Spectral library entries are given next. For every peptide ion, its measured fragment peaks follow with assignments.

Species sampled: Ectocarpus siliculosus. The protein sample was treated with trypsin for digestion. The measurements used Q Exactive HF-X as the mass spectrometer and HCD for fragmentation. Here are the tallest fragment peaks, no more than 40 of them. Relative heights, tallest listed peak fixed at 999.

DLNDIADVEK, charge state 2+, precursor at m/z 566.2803
Mz 84.081 Int 63 imm. K-NH3
Mz 86.097 Int 294 imm. L/I
Mz 87.056 Int 52 imm. N
Mz 88.040 Int 67 a1
Mz 102.056 Int 61 imm. E
Mz 110.072 Int 34
Mz 120.081 Int 97
Mz 123.117 Int 115
Mz 129.103 Int 104 y1-H2O
Mz 130.087 Int 41 y1-NH3
Mz 136.076 Int 93
Mz 143.094 Int 34
Mz 147.059 Int 33
Mz 147.113 Int 97 y1
Mz 175.119 Int 57
Mz 183.113 Int 65
Mz 201.124 Int 999 a2
Mz 202.107 Int 152
Mz 216.123 Int 44
Mz 229.119 Int 222 b2
Mz 230.078 Int 64 internal-ND
Mz 233.129 Int 35
Mz 258.146 Int 47 y2-H2O
Mz 276.157 Int 56 y2
Mz 284.187 Int 49
Mz 284.684 Int 66
Mz 343.161 Int 73 b3
Mz 369.188 Int 35
Mz 375.225 Int 70 y3
Mz 415.182 Int 43 internal-DIAD
Mz 458.188 Int 46 b4
Mz 485.287 Int 43
Mz 490.251 Int 66 y4
Mz 516.255 Int 35
Mz 561.289 Int 178 y5
Mz 665.307 Int 34
Mz 674.373 Int 91 y6
Mz 789.398 Int 88 y7
Mz 886.420 Int 44 y8-NH3
Mz 903.443 Int 164 y8
Probability correct: 0.99